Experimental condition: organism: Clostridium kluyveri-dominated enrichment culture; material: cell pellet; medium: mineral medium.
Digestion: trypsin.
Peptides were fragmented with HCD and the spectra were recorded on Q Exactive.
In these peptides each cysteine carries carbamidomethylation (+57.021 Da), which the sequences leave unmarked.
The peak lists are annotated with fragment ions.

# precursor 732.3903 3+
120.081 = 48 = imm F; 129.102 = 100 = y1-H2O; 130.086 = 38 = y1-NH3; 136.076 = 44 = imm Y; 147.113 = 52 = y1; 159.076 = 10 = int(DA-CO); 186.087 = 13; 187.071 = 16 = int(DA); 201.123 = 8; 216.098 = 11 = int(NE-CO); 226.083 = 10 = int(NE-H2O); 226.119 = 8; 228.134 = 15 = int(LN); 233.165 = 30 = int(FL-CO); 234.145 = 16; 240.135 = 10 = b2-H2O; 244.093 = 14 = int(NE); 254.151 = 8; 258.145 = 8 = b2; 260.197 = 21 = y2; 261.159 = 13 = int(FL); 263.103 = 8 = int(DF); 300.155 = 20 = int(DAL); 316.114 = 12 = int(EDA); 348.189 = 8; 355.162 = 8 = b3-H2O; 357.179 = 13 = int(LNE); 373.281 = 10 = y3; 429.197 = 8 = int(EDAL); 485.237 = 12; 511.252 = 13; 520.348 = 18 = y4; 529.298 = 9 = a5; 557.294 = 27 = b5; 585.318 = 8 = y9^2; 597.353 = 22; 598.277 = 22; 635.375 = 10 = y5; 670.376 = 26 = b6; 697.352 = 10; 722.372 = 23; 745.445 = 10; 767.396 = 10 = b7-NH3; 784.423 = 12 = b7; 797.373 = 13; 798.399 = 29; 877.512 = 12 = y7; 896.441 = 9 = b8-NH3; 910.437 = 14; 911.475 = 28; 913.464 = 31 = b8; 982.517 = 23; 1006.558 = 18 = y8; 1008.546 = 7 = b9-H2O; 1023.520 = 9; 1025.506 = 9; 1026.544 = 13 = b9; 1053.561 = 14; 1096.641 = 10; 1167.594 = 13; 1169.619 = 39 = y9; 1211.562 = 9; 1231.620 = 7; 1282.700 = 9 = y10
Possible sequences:
- KEDALLNEIYENKDFLIK: secure
PTMs: none | Molecular formula: C100H159N23O32 | Monoisotopic mass: 2194.1522 Da | Matched intensity: 69% | Order not fixed by the main ion series: K1-E2, D3-L5, N12-K13